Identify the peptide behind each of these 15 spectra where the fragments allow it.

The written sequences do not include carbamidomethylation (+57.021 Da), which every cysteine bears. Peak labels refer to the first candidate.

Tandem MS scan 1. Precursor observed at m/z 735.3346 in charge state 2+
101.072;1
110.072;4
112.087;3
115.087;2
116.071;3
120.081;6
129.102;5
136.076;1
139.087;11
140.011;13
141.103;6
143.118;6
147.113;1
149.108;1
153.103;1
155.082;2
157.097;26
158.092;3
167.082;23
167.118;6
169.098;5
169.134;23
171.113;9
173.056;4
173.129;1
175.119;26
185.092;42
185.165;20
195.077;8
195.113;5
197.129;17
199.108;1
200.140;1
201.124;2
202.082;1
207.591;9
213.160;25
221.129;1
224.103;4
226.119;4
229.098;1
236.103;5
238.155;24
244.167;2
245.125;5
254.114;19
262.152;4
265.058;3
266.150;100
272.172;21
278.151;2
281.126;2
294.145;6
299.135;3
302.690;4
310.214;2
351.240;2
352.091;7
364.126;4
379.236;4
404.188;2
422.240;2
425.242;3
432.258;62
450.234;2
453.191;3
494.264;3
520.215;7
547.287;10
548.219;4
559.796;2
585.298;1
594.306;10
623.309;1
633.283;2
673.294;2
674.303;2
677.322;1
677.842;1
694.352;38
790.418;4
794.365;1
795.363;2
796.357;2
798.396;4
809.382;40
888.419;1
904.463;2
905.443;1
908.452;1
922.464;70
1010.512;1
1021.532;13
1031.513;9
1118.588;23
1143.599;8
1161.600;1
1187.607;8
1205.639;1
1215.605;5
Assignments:
- imm. R-NH3, 112.087
- imm. F, 120.081
- int(GL-CO), 143.118
- a2, 157.097
- y1-NH3, 158.092
- b2-H2O, 167.082
- int(PV-CO), 169.134
- int(GL), 171.113
- int(DG), 173.056
- int(LS-CO), 173.129
- y1, 175.119
- b2, 185.092
- int(VI-CO), 185.165
- int(PV), 197.129
- int(LS), 201.124
- int(VI), 213.160
- y2-NH3, 245.125
- b3-H3PO4, 254.114
- y2, 262.152
- int(PS[+79.9663]), 265.058
- int(PVI), 310.214
- b3, 352.091
- int(S[+79.9663]PV), 364.126
- int(PVID), 425.242
- y4, 432.258
- b5-H3PO4, 450.234
- y5, 547.287
- y10++, 559.796
- y11-H3PO4++, 594.306
- y6-NH3, 677.322
- y6, 694.352
- y7, 809.382
- y8-NH3, 905.443
- y8, 922.464
- y9, 1021.532
- y10, 1118.588
- y11-H3PO4, 1187.607
First choice: SPS[+79.9663]PVIDFDGLSR 0.85; S[+79.9663]PSPVIDFDGLSR 0.15
Backbone bonds with an ion: 10 of 12 | Measured neutral mass: 1468.655 Da

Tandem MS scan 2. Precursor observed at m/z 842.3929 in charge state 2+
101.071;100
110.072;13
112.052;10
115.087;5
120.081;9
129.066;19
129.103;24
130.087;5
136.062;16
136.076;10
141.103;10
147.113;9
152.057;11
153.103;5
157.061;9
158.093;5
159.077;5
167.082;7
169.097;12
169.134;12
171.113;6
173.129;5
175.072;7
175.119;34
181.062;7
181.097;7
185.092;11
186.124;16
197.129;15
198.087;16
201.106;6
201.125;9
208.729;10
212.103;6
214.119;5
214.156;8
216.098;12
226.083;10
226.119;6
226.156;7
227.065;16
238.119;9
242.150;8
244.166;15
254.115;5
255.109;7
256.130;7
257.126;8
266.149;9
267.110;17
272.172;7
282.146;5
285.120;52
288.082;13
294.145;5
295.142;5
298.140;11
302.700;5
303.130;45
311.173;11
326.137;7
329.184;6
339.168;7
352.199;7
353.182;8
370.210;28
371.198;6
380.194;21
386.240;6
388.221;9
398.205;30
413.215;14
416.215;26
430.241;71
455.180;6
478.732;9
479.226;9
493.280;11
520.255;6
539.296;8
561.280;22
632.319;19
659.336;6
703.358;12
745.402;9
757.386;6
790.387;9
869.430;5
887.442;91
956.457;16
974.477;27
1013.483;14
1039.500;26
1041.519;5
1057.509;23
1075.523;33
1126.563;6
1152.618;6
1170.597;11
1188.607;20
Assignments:
- imm. Q, 101.071
- b2-H2O, 157.061
- y1-NH3, 158.093
- b2, 175.072
- y1, 175.119
- int(PSA-H2O), 238.119
- int(PSA), 256.130
- b3-H2O, 285.120
- b3, 303.130
- int(SQI-H2O), 311.173
- int(SQI), 329.184
- a4, 388.221
- b4-H2O, 398.205
- y4-NH3, 413.215
- b4, 416.215
- y4, 430.241
- y10-H3PO4++, 478.732
- y10-H3PO4++ M+1, 479.226
- y5, 561.280
- y6, 632.319
- y7, 703.358
- y8, 790.387
- y9-H2O, 869.430
- y9, 887.442
- y10-H3PO4, 956.457
- y11-H3PO4, 1057.509
- y12-H3PO4, 1170.597
First choice: SSQILTS[+79.9663]PSAAMPSAR 0.75; SSQILT[+79.9663]SPSAAMPSAR 0.25
Measured neutral mass: 1682.771 Da

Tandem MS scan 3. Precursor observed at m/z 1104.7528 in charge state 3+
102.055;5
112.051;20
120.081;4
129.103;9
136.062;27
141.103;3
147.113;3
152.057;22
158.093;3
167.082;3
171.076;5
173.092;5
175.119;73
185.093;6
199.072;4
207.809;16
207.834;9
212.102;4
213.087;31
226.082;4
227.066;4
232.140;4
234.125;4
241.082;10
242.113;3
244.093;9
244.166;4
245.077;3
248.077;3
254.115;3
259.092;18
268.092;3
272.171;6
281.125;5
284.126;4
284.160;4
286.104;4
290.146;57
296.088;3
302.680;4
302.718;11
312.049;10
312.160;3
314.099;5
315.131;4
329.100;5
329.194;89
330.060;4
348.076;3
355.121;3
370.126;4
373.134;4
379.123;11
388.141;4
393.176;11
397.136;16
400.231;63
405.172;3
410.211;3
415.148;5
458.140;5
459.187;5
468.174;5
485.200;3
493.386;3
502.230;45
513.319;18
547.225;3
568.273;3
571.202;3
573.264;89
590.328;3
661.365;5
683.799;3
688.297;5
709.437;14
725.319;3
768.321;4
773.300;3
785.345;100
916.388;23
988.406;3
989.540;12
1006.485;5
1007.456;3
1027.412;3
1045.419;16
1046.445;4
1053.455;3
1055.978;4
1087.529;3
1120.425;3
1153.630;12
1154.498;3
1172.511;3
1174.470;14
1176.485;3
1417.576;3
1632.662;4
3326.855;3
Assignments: nothing assigned
First choice: no confident match
Measured neutral mass: 3311.237 Da

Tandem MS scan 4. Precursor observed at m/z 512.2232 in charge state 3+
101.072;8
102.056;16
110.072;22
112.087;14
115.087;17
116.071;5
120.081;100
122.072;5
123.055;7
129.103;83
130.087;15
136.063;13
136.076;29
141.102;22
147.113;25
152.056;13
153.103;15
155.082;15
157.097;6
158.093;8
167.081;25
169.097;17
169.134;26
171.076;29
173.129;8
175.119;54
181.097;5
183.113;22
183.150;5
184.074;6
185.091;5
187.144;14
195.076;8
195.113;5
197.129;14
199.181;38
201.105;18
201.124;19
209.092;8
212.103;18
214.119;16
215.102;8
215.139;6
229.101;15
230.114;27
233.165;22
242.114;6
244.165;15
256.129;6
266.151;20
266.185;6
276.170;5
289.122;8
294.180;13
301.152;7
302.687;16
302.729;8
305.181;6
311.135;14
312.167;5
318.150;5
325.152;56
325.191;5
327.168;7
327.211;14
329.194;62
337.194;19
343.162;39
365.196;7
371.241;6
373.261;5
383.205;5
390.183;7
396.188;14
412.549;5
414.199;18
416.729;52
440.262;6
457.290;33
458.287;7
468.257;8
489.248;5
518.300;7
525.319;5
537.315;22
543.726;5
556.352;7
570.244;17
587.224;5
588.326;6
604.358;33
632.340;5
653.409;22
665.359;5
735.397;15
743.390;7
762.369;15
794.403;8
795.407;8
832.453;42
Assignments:
- imm. R-NH3, 112.087
- imm. F, 120.081
- y1-NH3, 158.093
- b2-H3PO4, 171.076
- y1, 175.119
- b3-H3PO4, 242.114
- int(PVP), 294.180
- y3-NH3, 312.167
- y3, 329.194
- y7++, 416.729
- y4-NH3, 440.262
- y4, 457.290
- y4 M+1, 458.287
- y5, 604.358
- y6, 735.397
- y7, 832.453
First choice: S[+79.9663]TAS[+79.9663]PVPMFKPGR 0.55; ST[+79.9663]AS[+79.9663]PVPMFKPGR 0.40
Measured neutral mass: 1533.648 Da

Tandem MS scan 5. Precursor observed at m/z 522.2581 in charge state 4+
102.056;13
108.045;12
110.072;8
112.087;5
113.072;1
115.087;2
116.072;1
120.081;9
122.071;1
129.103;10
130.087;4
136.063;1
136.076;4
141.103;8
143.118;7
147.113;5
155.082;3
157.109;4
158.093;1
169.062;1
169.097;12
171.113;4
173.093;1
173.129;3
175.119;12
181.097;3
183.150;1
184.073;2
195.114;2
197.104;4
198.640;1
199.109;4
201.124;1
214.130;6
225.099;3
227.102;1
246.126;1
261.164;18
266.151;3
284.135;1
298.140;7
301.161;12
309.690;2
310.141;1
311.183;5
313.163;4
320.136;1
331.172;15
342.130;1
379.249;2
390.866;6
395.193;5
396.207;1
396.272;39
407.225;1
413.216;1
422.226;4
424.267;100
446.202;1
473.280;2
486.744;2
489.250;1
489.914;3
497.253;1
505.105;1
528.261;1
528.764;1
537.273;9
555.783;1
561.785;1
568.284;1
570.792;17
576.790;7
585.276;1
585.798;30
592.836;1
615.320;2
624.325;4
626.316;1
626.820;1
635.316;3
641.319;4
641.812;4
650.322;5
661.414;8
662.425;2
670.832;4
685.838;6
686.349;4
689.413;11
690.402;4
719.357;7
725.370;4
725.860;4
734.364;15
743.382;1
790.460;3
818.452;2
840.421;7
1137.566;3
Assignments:
- imm. E, 102.056
- imm. R-NH3, 112.087
- int(PA-CO), 141.103
- int(GP), 155.082
- y1-H2O, 157.109
- y1-NH3, 158.093
- int(PA), 169.097
- int(PT-CO), 171.113
- y1, 175.119
- int(PT-H2O), 181.097
- int(PP), 195.114
- b2-NH3, 197.104
- int(PT), 199.109
- b2, 214.130
- int(EP), 227.102
- b5++, 261.164
- int(PPA), 266.151
- int(PAE), 298.140
- b6++, 309.690
- b3, 311.183
- y3-H3PO4, 331.172
- int(PPAE), 395.193
- a4, 396.272
- y7-H3PO4++, 422.226
- b4, 424.267
- y4-H3PO4, 446.202
- y8-H3PO4++, 486.744
- y9-H3PO4++, 537.273
- y10-H3PO4++, 585.798
- y11-H3PO4++, 650.322
- a7, 661.414
- a7 M+1, 662.425
- y12-H3PO4++, 685.838
- y12-H3PO4++ M+1, 686.349
- b7, 689.413
- y13-H3PO4++, 734.364
- a8, 790.460
- b8, 818.452
First choice: RGPLPPAEPTEQIRDSS[+79.9663]R 0.65; RGPLPPAEPTEQIRDS[+79.9663]SR 0.30
Measured neutral mass: 2085.003 Da

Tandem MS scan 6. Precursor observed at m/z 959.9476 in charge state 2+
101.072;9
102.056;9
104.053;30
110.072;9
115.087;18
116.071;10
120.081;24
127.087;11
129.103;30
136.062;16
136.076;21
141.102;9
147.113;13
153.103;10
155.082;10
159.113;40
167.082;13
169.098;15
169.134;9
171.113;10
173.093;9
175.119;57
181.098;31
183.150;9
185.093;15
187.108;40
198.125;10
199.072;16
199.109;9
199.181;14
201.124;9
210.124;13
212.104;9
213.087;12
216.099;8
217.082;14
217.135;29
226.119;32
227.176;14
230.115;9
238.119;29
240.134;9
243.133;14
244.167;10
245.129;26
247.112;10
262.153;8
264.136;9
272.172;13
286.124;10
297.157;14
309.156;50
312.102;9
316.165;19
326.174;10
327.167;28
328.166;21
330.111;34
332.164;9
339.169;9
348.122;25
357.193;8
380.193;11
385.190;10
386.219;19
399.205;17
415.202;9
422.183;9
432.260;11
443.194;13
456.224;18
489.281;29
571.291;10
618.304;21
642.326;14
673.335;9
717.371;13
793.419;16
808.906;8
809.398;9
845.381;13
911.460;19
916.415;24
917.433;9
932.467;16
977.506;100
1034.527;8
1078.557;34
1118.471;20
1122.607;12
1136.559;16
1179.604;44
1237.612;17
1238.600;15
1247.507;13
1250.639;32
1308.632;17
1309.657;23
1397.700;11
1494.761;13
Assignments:
- imm. F, 120.081
- imm. Y, 136.076
- a2, 159.113
- b2-H2O, 169.098
- y1, 175.119
- b2, 187.108
- b3-H2O, 226.119
- int(PFA), 316.165
- b4-H3PO4, 327.167
- y4, 432.260
- b6-H3PO4, 571.291
- b7-H3PO4, 642.326
- y7, 793.419
- y9, 977.506
- y10, 1078.557
- y11, 1179.604
- y12, 1250.639
- y13, 1397.700
- y14, 1494.761
First choice: SVGT[+79.9663]PFATTPSPTYSVAR 0.55; S[+79.9663]VGTPFATTPSPTYSVAR 0.45
Measured neutral mass: 1917.881 Da

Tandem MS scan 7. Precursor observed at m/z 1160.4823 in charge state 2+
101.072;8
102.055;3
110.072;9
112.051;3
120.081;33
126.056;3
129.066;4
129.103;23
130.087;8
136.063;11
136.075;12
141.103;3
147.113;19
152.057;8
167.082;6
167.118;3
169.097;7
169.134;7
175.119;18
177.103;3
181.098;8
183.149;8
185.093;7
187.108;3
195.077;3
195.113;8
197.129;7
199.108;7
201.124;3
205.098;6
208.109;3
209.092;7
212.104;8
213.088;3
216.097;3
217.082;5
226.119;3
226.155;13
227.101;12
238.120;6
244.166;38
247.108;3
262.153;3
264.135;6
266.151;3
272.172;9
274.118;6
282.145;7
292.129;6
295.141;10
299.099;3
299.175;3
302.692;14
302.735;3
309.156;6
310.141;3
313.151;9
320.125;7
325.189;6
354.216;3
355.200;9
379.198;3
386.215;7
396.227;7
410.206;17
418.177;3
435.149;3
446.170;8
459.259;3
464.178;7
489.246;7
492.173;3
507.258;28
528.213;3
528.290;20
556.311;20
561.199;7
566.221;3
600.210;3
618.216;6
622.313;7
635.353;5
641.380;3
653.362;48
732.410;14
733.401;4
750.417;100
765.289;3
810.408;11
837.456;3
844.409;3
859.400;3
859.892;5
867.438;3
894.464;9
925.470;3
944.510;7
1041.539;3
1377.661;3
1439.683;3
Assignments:
- imm. Q, 101.072
- imm. F, 120.081
- y1-H2O, 129.103
- y1-NH3, 130.087
- y1, 147.113
- int(SP-H2O), 167.082
- int(PP-CO), 167.118
- int(GF-CO), 177.103
- int(SP), 185.093
- int(PP), 195.113
- int(GF), 205.098
- int(SQ), 216.097
- int(QP), 226.119
- y2-H2O, 226.155
- y2, 244.166
- a3, 264.135
- b3-H2O, 274.118
- int(SPP), 282.145
- b3, 292.129
- int(PSQ-H2O), 295.141
- int(PSQ), 313.151
- int(FGD), 320.125
- y3-H2O, 354.216
- y3-NH3, 355.200
- int(SPPP), 379.198
- int(PPSQ), 410.206
- int(FGDD), 435.149
- b5-H2O, 446.170
- y4, 459.259
- b5, 464.178
- int(PPPSQ), 507.258
- y5, 556.311
- b6-H2O, 561.199
- b7-H2O, 618.216
- y6-H2O, 635.353
- y6, 653.362
- y7-H2O, 732.410
- y7-H2O M+1, 733.401
- y7, 750.417
- b8-H2O, 765.289
- y8, 837.456
- y9, 894.464
- y10, 1041.539
- y15-H3PO4, 1439.683
First choice: SGFGDDGFGSGS[+79.9663]QFGSPPPSQPK 0.70; SGFGDDGFGS[+79.9663]GSQFGSPPPSQPK 0.25
Measured neutral mass: 2318.950 Da

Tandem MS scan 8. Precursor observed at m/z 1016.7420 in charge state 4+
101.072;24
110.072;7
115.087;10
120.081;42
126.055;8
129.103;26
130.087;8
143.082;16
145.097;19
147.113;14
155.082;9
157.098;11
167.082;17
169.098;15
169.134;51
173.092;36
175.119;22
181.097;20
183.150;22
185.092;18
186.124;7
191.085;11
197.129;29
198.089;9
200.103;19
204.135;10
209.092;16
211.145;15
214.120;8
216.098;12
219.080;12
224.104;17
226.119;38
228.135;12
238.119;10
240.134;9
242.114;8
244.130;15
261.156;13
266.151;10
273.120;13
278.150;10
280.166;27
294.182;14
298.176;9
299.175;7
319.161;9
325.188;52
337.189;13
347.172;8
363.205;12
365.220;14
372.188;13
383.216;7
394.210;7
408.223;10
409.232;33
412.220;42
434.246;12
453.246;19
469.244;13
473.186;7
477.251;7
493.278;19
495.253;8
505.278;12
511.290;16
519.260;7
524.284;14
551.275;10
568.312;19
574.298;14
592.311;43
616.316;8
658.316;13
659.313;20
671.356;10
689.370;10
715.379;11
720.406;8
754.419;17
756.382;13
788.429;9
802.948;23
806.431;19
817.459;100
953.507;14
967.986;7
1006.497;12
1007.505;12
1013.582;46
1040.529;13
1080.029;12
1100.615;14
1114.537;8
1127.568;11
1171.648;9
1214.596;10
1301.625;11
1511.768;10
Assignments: nothing assigned
First choice: no confident match
Measured neutral mass: 4062.939 Da

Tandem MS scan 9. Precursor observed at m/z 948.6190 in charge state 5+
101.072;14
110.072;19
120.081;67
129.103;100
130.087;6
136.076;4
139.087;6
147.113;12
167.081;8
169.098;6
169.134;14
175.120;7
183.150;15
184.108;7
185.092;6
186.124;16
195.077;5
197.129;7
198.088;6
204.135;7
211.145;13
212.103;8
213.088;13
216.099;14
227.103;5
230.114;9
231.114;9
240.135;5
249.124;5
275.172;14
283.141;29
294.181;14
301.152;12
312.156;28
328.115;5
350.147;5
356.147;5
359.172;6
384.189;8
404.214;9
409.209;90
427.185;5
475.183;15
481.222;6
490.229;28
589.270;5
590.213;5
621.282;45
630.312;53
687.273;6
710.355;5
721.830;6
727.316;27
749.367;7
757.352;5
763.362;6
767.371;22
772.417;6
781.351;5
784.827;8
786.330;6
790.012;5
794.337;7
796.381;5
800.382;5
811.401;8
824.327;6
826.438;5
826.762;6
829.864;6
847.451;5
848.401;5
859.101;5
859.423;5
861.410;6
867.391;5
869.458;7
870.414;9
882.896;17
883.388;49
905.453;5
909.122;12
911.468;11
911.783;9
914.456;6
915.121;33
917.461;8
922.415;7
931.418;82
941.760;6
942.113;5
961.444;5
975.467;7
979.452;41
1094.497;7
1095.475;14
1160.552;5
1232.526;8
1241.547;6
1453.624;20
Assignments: nothing assigned
First choice: unknown
Measured neutral mass: 4738.059 Da

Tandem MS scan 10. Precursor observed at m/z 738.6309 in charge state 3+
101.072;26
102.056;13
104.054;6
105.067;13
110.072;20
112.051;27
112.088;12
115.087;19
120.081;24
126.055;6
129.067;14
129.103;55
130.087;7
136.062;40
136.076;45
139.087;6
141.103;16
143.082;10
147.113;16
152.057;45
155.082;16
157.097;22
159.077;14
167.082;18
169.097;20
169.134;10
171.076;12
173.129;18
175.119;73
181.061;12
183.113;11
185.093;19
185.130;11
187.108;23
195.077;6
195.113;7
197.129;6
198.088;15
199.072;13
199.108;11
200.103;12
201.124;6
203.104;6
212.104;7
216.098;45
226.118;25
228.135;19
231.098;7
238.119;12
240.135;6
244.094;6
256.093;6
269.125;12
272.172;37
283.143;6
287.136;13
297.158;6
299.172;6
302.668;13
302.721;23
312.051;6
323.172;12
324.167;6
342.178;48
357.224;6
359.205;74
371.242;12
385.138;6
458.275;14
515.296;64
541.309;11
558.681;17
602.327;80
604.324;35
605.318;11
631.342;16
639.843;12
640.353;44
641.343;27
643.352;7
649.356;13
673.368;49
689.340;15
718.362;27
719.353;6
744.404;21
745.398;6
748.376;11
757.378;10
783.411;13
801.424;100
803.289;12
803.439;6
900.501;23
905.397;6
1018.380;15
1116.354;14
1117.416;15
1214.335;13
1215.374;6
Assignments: nothing assigned
First choice: not identified
Measured neutral mass: 2212.871 Da

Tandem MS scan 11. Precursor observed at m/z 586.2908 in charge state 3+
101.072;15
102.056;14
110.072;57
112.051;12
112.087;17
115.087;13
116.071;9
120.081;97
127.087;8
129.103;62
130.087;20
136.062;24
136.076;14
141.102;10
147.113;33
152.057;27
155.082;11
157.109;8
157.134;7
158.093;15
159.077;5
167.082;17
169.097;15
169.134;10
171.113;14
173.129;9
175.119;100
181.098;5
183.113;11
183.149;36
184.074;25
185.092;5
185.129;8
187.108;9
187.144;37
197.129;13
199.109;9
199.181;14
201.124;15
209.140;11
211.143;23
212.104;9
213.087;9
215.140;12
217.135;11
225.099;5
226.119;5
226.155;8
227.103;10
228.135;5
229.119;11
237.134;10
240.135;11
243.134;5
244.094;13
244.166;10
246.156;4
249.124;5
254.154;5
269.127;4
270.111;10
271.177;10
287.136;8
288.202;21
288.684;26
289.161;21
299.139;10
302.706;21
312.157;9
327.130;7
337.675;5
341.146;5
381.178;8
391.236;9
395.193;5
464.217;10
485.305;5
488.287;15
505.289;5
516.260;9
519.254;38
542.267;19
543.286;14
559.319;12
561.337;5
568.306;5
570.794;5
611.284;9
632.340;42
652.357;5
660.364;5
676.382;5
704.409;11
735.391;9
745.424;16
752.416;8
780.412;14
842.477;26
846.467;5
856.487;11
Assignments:
- imm. E, 102.056
- imm. R-NH3, 112.087
- imm. F, 120.081
- y1-H2O, 157.109
- y1-NH3, 158.093
- b2-H2O, 169.097
- y1, 175.119
- b2, 187.108
- y2, 289.161
- b5, 516.260
- y4, 519.254
- y5, 632.340
- y6, 745.424
- y14-H3PO4++, 780.412
- y7, 842.477
First choice: VSSLET[+79.9663]FAPLLTENR 0.65; VSS[+79.9663]LETFAPLLTENR 0.25; VS[+79.9663]SLETFAPLLTENR 0.10
Measured neutral mass: 1755.851 Da

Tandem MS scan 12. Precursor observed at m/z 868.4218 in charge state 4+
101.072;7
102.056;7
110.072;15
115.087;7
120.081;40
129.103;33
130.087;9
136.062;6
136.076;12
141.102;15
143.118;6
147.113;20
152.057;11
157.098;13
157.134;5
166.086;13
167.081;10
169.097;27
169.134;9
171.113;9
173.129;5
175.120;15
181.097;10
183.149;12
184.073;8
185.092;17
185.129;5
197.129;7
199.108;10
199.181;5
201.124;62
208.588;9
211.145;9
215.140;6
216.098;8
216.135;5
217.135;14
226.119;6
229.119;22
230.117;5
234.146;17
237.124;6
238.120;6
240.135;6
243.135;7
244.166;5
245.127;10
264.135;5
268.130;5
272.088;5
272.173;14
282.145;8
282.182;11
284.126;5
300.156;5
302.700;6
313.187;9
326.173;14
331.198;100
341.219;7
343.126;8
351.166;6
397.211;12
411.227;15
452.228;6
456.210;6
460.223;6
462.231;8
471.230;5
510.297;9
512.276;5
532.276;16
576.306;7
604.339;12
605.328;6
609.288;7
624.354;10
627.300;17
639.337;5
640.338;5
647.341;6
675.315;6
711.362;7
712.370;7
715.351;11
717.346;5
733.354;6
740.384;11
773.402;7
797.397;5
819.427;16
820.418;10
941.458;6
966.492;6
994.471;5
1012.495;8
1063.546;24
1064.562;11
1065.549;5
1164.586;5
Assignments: nothing assigned
First choice: no confident match
Measured neutral mass: 3469.658 Da

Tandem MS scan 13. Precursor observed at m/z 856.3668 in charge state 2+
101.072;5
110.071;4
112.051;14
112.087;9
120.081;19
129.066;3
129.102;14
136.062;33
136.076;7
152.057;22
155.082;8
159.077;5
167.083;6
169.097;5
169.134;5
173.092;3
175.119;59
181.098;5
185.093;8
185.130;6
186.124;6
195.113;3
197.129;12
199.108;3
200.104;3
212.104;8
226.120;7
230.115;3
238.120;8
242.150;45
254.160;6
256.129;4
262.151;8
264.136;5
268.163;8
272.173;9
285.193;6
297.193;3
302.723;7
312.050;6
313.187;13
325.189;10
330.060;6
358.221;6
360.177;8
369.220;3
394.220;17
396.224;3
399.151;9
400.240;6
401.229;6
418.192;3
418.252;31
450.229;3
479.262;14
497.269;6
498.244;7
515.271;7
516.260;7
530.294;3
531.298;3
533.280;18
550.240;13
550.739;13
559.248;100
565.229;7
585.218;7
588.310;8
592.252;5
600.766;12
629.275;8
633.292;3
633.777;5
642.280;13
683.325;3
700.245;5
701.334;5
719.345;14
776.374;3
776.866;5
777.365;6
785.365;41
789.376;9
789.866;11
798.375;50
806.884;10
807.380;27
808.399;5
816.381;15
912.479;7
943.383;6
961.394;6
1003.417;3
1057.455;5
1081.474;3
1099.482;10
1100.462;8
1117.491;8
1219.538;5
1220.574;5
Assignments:
- a2, 101.072
- imm. R-NH3, 112.087
- b2, 129.066
- int(PG), 155.082
- int(AT), 173.092
- y1, 175.119
- int(AL), 185.130
- b3, 242.150
- a4, 285.193
- b4, 313.187
- b5-H2O, 396.224
- int(PGED), 399.151
- y3-H2O, 400.240
- y3-NH3, 401.229
- y3, 418.252
- b6-H3PO4, 497.269
- y4-H2O, 515.271
- y4, 533.280
- y10-H2O++, 550.240
- y10-NH3++, 550.739
- y10++, 559.248
- int(PGEDAD), 585.218
- y11-H3PO4++, 600.766
- y6-H2O, 701.334
- y6, 719.345
- p-H3PO4++, 807.380
- y9-NH3, 1003.417
- b12-H3PO4, 1081.474
- y10-H2O, 1099.482
- y10-NH3, 1100.462
- y10, 1117.491
First choice: GALATT[+79.9663]PGEDADDSRR 0.98
Backbone bonds with an ion: 8 of 15 | Measured neutral mass: 1710.719 Da

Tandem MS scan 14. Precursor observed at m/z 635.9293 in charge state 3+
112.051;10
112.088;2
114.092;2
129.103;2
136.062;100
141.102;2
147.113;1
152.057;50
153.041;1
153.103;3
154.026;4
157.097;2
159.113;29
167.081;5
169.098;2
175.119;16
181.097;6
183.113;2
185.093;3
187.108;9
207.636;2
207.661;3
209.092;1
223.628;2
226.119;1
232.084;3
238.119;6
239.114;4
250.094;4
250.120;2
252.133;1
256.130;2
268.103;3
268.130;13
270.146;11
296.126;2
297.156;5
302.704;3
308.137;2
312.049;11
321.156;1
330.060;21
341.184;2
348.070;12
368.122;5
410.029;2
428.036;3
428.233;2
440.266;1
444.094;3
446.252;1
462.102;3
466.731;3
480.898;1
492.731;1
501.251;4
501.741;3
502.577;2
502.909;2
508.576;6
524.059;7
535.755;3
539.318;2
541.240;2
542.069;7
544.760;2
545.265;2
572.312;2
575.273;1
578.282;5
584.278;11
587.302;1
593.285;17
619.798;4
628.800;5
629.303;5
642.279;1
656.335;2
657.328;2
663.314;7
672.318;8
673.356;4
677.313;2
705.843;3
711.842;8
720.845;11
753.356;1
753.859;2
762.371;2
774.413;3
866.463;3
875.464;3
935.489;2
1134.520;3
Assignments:
- imm. R-NH3, 112.088
- a2, 159.113
- b2-H2O, 169.098
- y1, 175.119
- b2, 187.108
- y3++, 223.628
- int(PSA-H2O), 238.119
- int(PSA), 256.130
- b3-H3PO4, 270.146
- b3, 368.122
- y3-H2O, 428.233
- y3, 446.252
- y8++, 466.731
- y9-H3PO4++, 501.251
- y10-H3PO4++, 544.760
- y10-H3PO4++ M+1, 545.265
- y11-H3PO4++, 593.285
- y12-H3PO4++, 628.800
- y12-H3PO4++ M+1, 629.303
- y11++, 642.279
- y13-H3PO4++, 672.318
- y14-H3PO4++, 720.845
First choice: SVT[+79.9663]PSAPSS[+79.9663]VTNGDRDR 0.65; SVT[+79.9663]PSAPS[+79.9663]SVTNGDRDR 0.20; S[+79.9663]VTPSAPSS[+79.9663]VTNGDRDR 0.05
Measured neutral mass: 1904.766 Da

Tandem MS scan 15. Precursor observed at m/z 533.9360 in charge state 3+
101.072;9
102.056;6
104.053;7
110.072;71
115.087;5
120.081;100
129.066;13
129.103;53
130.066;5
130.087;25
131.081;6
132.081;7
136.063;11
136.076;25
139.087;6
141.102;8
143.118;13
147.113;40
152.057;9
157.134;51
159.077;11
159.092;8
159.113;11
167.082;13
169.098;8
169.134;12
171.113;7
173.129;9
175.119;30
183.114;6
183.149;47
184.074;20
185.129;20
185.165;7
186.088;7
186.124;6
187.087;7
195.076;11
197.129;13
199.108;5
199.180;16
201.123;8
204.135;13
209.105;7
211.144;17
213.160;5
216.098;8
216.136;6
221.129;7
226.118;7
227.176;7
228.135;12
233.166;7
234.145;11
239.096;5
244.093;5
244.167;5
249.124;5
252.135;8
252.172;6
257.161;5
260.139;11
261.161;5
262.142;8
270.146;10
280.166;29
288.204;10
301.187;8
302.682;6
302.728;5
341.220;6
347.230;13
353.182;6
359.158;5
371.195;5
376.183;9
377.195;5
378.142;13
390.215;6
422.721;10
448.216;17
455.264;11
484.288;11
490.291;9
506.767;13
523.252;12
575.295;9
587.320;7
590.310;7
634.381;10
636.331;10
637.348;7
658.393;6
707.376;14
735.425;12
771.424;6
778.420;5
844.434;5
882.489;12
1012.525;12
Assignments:
- imm. H, 110.072
- imm. F, 120.081
- y1-H2O, 129.103
- y1-NH3, 130.087
- y1, 147.113
- a2, 183.149
- b2, 211.144
- y2, 262.142
- b3-H3PO4, 280.166
- y3-NH3, 359.158
- y3, 376.183
- int(PAHA), 377.195
- b3, 378.142
- y7++, 422.721
- y9++, 506.767
- y4, 523.252
- y5, 636.331
- int(PAHALF), 637.348
- b7-H3PO4, 658.393
- y6, 707.376
- y7, 844.434
- y9, 1012.525
First choice: PLS[+79.9663]PLPAHALFNDK 0.99
Backbone bonds with an ion: 10 of 13 | Measured neutral mass: 1598.786 Da

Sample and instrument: Sample species: Neurospora crassa. Instrument: Q Exactive.